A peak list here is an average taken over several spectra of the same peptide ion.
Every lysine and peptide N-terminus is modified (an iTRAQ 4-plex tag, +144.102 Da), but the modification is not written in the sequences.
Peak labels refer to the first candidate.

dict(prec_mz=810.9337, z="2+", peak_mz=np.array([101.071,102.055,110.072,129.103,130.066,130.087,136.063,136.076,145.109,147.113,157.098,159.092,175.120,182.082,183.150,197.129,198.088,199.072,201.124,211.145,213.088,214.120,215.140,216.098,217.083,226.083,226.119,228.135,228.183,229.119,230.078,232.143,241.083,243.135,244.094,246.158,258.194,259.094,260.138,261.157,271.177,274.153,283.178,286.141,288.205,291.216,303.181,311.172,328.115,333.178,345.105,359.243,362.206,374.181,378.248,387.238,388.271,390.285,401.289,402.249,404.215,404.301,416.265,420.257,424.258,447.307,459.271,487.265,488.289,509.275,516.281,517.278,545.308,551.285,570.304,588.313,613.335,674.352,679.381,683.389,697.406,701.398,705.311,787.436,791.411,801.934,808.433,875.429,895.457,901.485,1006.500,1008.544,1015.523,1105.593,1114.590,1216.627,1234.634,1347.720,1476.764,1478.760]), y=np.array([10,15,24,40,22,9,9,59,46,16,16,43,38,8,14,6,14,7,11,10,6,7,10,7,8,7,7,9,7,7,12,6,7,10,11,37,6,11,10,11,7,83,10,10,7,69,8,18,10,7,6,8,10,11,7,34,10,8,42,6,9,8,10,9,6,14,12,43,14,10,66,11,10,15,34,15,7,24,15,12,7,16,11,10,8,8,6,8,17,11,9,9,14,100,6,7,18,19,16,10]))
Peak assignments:
102.055,immonium E
136.076,immonium Y
145.109,tag ion
175.120,y1
246.158,a1
271.177,y2-NH3
274.153,b1
288.205,y2
359.243,a2
387.238,b2
401.289,y3
488.289,a3
516.281,b3
517.278,b3 13C
613.335,b4
679.381,y5
705.311,PLSEYD internal
801.934,parent-H2O^2
895.457,y7
1008.544,y8
1216.627,y10-H2O
1234.634,y10
1347.720,y11
Likeliest peptide: EIEPLSEYDILR
Certainty: confident, 99%
Modified residues: only the fixed ones
Molecular formula: C70[13C]3H117N16[15N]O24
Theoretical neutral mass: 1619.8528 Da
Share of listed intensity explained: 35%
Cleavages seen: 9 of 11

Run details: Source species: Plasmodium falciparum. Ion dissociation was performed by HCD.